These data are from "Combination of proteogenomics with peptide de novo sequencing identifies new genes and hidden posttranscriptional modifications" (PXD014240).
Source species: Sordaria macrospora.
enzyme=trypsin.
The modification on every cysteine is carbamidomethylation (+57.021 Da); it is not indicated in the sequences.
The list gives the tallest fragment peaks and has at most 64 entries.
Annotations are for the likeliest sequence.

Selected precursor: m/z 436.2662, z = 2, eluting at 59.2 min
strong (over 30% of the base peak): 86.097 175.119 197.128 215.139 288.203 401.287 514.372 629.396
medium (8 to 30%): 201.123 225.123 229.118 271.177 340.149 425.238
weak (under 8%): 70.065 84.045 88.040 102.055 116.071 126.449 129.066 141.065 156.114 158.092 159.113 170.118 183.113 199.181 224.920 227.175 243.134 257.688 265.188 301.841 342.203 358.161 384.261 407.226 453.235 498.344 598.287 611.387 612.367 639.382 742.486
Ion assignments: 175.119 y1; 288.203 y2; 401.287 y3; 514.372 y4; 257.688 y4^2; 629.396 y5; 742.486 y6; 243.134 b2; 358.161 b3; 158.092 y1-NH3; 271.177 y2-NH3; 384.261 y3-NH3; 611.387 y5-H2O; 612.367 y5-NH3; 225.123 b2-H2O; 340.149 b3-H2O; 453.235 b4-H2O; 102.055 a1; 215.139 a2; 199.181 int LL-CO; 201.123 int LD-CO; 227.175 int LL; 229.118 int LD; 342.203 int LDL; 84.045 imm(E-H2O); 86.097 imm(L/I); 88.040 imm(D)
Best hit: ELDLLLR
Confidence in the match: secure, 99%
Mass error: +0.4 ppm
Matched intensity: 85%
Cleavages seen: 6 of 6
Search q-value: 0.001
Protein: Probable lysosomal cobalamin transporter (SMACR_04997, A0A8S9A7R9)
Order taken from the database: none